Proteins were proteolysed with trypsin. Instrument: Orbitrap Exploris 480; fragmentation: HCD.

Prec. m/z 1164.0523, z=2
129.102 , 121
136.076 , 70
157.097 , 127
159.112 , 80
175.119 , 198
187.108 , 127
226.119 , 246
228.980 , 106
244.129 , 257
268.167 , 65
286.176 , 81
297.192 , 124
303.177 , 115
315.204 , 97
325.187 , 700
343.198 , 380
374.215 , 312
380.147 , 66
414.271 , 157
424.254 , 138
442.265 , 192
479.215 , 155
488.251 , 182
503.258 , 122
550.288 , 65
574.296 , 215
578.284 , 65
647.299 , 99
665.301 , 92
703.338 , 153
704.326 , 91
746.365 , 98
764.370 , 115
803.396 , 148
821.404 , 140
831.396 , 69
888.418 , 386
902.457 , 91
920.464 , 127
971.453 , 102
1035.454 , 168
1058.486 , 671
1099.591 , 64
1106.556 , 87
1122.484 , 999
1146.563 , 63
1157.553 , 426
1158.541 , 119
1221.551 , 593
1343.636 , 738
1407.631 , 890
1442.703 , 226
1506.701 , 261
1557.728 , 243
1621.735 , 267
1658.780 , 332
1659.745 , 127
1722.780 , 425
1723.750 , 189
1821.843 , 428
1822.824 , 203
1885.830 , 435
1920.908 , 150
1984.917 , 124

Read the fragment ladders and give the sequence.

The precursor at m/z 1164.0523, charge 2+, has a neutral mass of 2326.090 Da.

Here is the y series, read from the C-terminus and starting from water plus a proton (19.018):
y1 175.119: +156.101 = R
y2 303.177: +128.058 = Q
y3 374.215: +71.038 = A
y4 503.258: +129.043 = E
y5 574.296: +71.038 = A
y6 703.338: +129.042 = E
y7 831.396: +128.058 = Q
y8 888.418: +57.022 = G
y9 1035.454: +147.036 = M(+15.99)
y10 1122.484: +87.030 = S
y11 1221.551: +99.067 = V
y12 1407.631: +186.080 = W
y13 1506.701: +99.070 = V
y14 1621.735: +115.034 = D
y15 1722.780: +101.045 = T
y16 1885.830: +163.050 = Y
y17 1984.917: +99.087 = V
Mass difference, last y ion to MH+: 342.18 = a gap that could be R + W

With a proton (1.007) as the starting point, the b ladder from the N-terminus reads:
b(n) 157.097: +156.090 = a gap that could be R, or G + V
b(n) 244.129: +87.032 = S
b(n) 343.198: +99.069 = V
b(n) 442.265: +99.067 = V
b(n) 821.404: +379.139 = a stretch that the mass alone does not identify
b(n) 920.464: +99.060 = V
b(n) 1106.556: +186.092 = W

From these steps alone: <156.090>SVVYTDVWVSM(+15.99)GQEAEAQR.

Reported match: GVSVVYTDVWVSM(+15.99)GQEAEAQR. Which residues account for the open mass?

GV weighs 156.090, for the gap of 156.090.
Whole peptide: calculated 2326.090 Da, measured 2326.090.

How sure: 99%
Marked peaks: y10 at 1122.484, y12 at 1407.631, y12-CH4SO at 1343.636, b4-H2O at 325.187, y10-CH4SO at 1058.486, y11 at 1221.551, y16 at 1885.830, y16-CH4SO at 1821.843, y11-CH4SO at 1157.553, y15 at 1722.780, y8 at 888.418, b4 at 343.198, y15-CH4SO at 1658.780, y3 at 374.215, y14 at 1621.735, y13 at 1506.701, b3 at 244.129, b3-H2O at 226.119, y14-CH4SO at 1557.728, y13-CH4SO at 1442.703, y5 at 574.296, y1 at 175.119, b5 at 442.265, y9 at 1035.454, a5 at 414.271, VYTD internal at 479.215, y6 at 703.338, y17-CH4SO at 1920.908, b8-H2O at 803.396, b8 at 821.404, b5-H2O at 424.254, b2 at 157.097, VS internal at 187.108, b9 at 920.464, y17 at 1984.917, y4 at 503.258, a2 at 129.102, y2 at 303.177, y9-CH4SO at 971.453, a4 at 315.204, b9-H2O at 902.457, y12^2+ at 704.326, b10 at 1106.556, VSV internal at 286.176, VS-CO internal at 159.112, immonium Y at 136.076, y7 at 831.396, YTD internal at 380.147, VSV-H2O internal at 268.167